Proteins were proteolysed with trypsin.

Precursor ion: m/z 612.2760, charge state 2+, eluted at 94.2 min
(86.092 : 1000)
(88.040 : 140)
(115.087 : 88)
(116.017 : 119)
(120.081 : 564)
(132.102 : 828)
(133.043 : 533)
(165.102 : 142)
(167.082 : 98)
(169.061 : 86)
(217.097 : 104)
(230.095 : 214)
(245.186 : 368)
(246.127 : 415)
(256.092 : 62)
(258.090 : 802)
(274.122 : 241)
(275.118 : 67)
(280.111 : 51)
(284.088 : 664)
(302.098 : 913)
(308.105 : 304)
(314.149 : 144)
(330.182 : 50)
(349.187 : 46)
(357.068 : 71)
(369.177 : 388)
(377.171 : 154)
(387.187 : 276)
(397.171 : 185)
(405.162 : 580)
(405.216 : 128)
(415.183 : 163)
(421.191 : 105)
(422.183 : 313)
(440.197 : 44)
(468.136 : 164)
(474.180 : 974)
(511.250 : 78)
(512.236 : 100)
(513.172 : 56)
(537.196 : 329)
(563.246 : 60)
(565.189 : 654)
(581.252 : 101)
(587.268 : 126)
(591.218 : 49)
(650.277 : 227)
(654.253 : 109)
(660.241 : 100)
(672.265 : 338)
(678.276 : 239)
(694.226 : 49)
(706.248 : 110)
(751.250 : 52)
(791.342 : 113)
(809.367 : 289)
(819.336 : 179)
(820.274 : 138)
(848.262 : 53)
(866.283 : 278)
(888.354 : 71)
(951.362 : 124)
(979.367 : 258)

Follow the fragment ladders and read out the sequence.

The precursor at m/z 612.2760, charge 2+, has a neutral mass of 1222.537 Da.

The y ladder begins at 19.018 (water plus a proton) and is read from the C-terminus:
y1 132.102: +113.084 = L/I
y2 245.186: +113.084 = L/I
y3 405.216: +160.030 = C(+57.02)
y(n) 809.367: +404.151 = a stretch of undetermined residues
Mass difference, last y ion to MH+: 414.18 = a stretch of undetermined residues

b fragments, read from the N-terminus, starting with one proton (1.007):
b(n) 302.098: +301.091 = a gap that could be D + W
b(n) 415.183: +113.085 = L/I
b(n) 512.236: +97.053 = P
b(n) 672.265: +160.029 = C(+57.02)
b(n) 819.336: +147.071 = F
b(n) 979.367: +160.031 = C(+57.02)
Delta (MH+ - H2O - last b): 226.17 = perhaps L/I + L/I

Result: <gap 301.091>LPC[+57.0215]FC[+57.0215]LL, incomplete where a mass is shown. L = Leu or Ile.

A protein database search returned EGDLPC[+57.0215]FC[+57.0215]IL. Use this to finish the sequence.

301.091 = EGD (calculated 301.091)
Calculated mass 1222.536 Da; observed 1222.537 Da.

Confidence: almost certain, 99%
What each peak is: 132.102 y1, 245.186 y2, 405.216 y3, 809.367 y6, 302.098 b3, 415.183 b4, 512.236 b5, 672.265 b6, 819.336 b7, 979.367 b8, 169.061 b2-H2O, 284.088 b3-H2O, 397.171 b4-H2O, 654.253 b6-H2O, 387.187 a4, 791.342 a7, 405.162 internal PC[+57.0215]F, 421.191 internal FC[+57.0215]I, 468.136 internal C[+57.0215]FC[+57.0215], 565.189 internal PC[+57.0215]FC[+57.0215], 678.276 internal PC[+57.0215]FC[+57.0215]I, 88.040 imm(D), 120.081 imm(F), 133.043 imm(C(cam))